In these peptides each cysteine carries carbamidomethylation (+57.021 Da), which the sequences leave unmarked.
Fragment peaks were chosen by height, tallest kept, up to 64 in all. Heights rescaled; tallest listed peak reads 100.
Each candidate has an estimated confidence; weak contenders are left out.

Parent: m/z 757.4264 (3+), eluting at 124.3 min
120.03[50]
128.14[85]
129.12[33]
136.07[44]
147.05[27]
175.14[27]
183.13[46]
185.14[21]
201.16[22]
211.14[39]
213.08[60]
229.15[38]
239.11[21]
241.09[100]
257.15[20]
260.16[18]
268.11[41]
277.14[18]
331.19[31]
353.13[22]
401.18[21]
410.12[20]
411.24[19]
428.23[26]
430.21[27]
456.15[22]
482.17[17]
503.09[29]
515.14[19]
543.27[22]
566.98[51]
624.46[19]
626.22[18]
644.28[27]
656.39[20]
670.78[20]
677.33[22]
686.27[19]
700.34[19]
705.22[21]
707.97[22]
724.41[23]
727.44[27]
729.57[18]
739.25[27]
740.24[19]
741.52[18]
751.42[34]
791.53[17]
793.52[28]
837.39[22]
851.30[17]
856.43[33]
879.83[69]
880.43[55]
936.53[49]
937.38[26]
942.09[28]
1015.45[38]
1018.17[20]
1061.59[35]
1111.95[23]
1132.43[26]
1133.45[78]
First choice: SPLTFYLLYRVTSLLDGRR
Est. probability: 65%
Other contenders: ISTVNALRIFNSSFGAIFRR at M+1 (15%); another sequence or form (20%)
More than one peptide fits the precursor and some of the fragments.
Fragment ions (top candidate):
y1: 175.14
y2: 331.19
y4: 503.09
y6: 729.57
y15^2: 936.53
b2: 185.14
b11^2: 677.33
b16^2: 942.09
precursor-H2O^3: 751.42
imm F: 120.03
imm Y: 136.07

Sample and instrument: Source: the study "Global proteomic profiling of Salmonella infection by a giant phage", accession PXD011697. Organism(s): Salmonella phage SPN3US. Sample details: material: cells; medium: M9CA medium with glucose. The digest was prepared with trypsin. Instrument | Orbitrap Fusion Lumos. The fragment scans are low resolution (about ±0.5 m/z).